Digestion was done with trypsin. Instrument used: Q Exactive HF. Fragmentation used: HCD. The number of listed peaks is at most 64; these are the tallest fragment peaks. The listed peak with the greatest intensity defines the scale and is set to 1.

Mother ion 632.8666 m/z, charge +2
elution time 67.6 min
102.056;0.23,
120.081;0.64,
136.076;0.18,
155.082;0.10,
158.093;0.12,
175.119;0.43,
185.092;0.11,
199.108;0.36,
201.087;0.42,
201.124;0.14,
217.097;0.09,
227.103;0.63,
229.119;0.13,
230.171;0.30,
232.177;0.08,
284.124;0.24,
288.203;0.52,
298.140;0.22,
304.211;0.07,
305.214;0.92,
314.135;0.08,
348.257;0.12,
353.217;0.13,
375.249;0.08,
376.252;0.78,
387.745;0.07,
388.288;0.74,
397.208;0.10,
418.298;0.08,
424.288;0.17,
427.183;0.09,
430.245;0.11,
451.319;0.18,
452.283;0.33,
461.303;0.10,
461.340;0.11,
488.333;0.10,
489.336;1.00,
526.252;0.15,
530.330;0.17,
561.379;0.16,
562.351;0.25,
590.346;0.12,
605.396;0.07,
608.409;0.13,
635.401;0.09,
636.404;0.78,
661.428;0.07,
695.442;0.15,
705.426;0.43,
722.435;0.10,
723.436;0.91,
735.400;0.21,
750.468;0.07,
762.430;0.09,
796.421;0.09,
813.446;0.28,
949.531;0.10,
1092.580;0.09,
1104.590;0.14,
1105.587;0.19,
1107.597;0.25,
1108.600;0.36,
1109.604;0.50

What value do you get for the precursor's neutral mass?
Taking the proton mass 1.00728 off the m/z and then multiplying by 2 gives 1263.719 Da.

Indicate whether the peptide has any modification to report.
Affirmative: a TMTpro tag on the N-terminus.

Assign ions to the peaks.
102.06 [immonium E]; 120.08 [immonium F]; 158.09 [y1-NH3]; 175.12 [y1]; 288.20 [y2]; 305.21 [whole tag]; 424.29 [a1]; 452.28 [b1]; 530.33 [y4]; 735.40 [b4]; 796.42 [y7-NH3]; 813.45 [y7]

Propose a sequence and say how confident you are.
- [TMTpro]-FPGEIELR | probable

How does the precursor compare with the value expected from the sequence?
The expected m/z is 632.8647, making the error +3.1 ppm.

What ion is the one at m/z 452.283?
The peak at m/z 452.283 is assigned to b1, which represents the first residue (F), charge 1+.